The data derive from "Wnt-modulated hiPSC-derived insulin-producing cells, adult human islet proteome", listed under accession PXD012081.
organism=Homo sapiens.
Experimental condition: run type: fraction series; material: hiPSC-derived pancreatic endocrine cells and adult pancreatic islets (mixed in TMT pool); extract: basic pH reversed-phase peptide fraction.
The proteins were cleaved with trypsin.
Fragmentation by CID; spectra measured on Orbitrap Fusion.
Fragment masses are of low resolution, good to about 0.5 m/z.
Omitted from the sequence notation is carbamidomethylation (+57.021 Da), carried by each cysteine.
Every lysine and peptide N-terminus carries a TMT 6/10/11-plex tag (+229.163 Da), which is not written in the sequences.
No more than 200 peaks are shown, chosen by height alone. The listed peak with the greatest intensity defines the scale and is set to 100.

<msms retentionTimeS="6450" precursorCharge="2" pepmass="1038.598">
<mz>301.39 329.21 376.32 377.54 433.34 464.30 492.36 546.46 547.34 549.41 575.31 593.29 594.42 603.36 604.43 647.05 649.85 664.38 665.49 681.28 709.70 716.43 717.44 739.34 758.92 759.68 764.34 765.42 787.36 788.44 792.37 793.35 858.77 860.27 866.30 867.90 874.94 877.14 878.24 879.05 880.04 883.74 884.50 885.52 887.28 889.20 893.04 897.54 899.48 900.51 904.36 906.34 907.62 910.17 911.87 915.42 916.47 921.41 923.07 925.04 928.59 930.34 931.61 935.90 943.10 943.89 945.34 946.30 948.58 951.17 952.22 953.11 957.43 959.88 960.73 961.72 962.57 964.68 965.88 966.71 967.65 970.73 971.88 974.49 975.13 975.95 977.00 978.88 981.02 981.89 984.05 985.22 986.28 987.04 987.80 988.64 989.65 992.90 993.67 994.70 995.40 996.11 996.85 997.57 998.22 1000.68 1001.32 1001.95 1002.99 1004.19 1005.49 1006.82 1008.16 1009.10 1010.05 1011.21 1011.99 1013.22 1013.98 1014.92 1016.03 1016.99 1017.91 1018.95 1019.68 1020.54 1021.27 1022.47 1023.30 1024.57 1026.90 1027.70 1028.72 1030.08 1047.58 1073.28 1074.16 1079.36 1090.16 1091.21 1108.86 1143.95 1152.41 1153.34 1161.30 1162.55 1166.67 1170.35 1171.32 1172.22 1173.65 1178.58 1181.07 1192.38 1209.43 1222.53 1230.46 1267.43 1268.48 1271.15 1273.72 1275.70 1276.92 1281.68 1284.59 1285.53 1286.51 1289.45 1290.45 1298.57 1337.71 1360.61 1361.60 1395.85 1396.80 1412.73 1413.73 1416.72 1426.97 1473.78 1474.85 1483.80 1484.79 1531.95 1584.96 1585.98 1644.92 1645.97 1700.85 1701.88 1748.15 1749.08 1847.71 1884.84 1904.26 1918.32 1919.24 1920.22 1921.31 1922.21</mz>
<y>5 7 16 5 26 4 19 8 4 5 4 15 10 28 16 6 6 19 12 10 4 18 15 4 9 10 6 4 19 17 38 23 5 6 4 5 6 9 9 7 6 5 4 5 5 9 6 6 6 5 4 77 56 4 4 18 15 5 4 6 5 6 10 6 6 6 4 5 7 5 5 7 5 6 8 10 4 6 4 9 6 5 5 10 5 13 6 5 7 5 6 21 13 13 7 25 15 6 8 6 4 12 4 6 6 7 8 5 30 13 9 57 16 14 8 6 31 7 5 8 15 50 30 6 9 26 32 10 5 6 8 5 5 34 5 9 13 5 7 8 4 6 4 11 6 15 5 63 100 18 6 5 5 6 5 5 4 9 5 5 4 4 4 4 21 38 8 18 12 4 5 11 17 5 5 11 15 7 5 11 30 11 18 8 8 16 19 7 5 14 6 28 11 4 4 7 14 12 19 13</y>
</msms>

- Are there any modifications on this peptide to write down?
  No modifications to list.

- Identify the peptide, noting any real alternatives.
  VYTAQNPSAQALGLGK
Estimated probability: 99%

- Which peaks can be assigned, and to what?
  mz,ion
329.21,b1
376.32,y1
433.34,y2
464.30,a2
492.36,b2
546.46,y3
575.31,b3-H2O
593.29,b3
603.36,y4
664.38,b4
716.43,y5
764.34,a5
787.36,y6
792.37,b5
793.35,b5 isotope
897.54,y7-H2O
906.34,b6
915.42,y7
1170.35,y10
1284.59,y11
1289.45,b10
1290.45,b10 isotope
1360.61,b11
1412.73,y12
1473.78,b12
1483.80,y13
1584.96,y14
1700.85,b15

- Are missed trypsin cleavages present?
  Zero.

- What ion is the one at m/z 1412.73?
  At m/z 1412.73 the ion is y12, which denotes the last 12 residues (QNPSAQALGLGK), charge 1+.

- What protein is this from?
  Tissue-type plasminogen activator (PLAT, P00750), residues 248 to 263.